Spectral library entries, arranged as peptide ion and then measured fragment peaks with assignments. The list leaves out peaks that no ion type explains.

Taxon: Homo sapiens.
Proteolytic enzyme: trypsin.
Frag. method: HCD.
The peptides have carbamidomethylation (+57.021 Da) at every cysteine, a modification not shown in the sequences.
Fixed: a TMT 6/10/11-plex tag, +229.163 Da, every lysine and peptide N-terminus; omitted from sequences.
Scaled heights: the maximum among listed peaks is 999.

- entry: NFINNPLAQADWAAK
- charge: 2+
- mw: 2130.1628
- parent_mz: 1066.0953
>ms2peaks
[159.092,76] [W immonium]  [230.170,999] [tag ion]  [282.182,49] [int. PLA]  [316.219,180] [a1]  [344.213,572] [b1]
[376.276,492] [y1]  [447.313,520] [y2]  [463.287,359] [a2]  [491.282,742] [b2]  [518.351,291] [y3]
[576.371,107] [a3]  [604.366,376] [b3]  [704.430,413] [y4]  [718.408,346] [b4]  [804.455,93] [a5]
[815.425,49] [b5-NH3]  [819.456,134] [y5]  [832.451,505] [b5]  [890.494,174] [y6]  [929.507,80] [b6]
[1018.553,91] [y7]  [1019.556,101] [y7 13C]  [1025.562,72] [b7-NH3]  [1089.587,140] [y8]  [1113.623,117] [b8]
[1299.729,158] [y10]  [1427.747,48] [b11]
Match probability: 99%

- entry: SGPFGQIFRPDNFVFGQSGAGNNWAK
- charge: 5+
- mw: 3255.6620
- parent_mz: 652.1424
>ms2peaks
[101.072,160] [Q immonium]  [120.081,999] [F immonium]  [159.092,448] [W immonium]  [186.088,101] [int. GQ]  [205.098,38] [int. FG]
[230.171,321] [tag ion]  [242.150,32] [int. QI]  [376.276,740] [y1]  [447.313,670] [y2]  [610.343,94] [b9++]
[618.347,39] [b4]  [633.393,105] [y3]  [716.383,288] [b11++]  [773.405,577] [b12++]  [803.424,102] [b6]
[846.940,342] [b13++]  [896.474,191] [b14++]  [918.500,42] [y6]  [970.007,38] [b15++]  [998.519,31] [b16++]
Match probability: 99%